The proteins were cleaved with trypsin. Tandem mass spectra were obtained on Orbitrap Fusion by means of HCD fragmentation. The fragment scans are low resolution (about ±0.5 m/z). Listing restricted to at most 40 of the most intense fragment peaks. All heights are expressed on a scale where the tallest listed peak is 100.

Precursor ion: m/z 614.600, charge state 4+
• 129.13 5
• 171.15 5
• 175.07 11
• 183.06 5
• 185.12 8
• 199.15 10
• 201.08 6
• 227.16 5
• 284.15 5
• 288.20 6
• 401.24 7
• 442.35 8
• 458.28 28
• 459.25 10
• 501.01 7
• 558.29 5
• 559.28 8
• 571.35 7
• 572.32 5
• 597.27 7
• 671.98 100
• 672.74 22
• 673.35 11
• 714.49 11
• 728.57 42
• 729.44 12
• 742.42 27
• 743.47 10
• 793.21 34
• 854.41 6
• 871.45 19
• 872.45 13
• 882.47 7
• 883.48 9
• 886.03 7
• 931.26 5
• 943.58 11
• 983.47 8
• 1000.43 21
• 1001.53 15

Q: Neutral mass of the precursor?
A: Neutral mass = 4 × (m/z − 1.00728) = 2454.371 Da.

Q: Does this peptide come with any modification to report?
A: The answer is no.

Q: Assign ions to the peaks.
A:
a1	129.13
y1	175.07
y3(2+)	201.08
y2	288.20
y3	401.24
y4	458.28
y4 13C	459.25
b10(2+)	558.29
y5	571.35
b12(2+)	671.98
b13(2+)	728.57
y7	742.42
y7 13C	743.47
b14(2+)	793.21
y8-17	854.41
y8	871.45
y8 13C	872.45
b16(2+)	886.03
b9-18 or y9-17	983.47
y9	1000.43

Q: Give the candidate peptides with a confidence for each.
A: RYGNRGLALLDLIEEGNLGLIR
Conf.: 99%

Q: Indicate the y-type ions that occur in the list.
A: y1, y2, y3, y4, y5, y7, y8 and y9.

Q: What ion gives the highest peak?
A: m/z 671.98, ion b12(2+), the first 12 residues (RYGNRGLALLDL), charge 2+.

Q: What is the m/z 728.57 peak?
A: m/z 728.57 is labelled b13(2+), which refers to the first 13 residues (RYGNRGLALLDLI), charge 2+.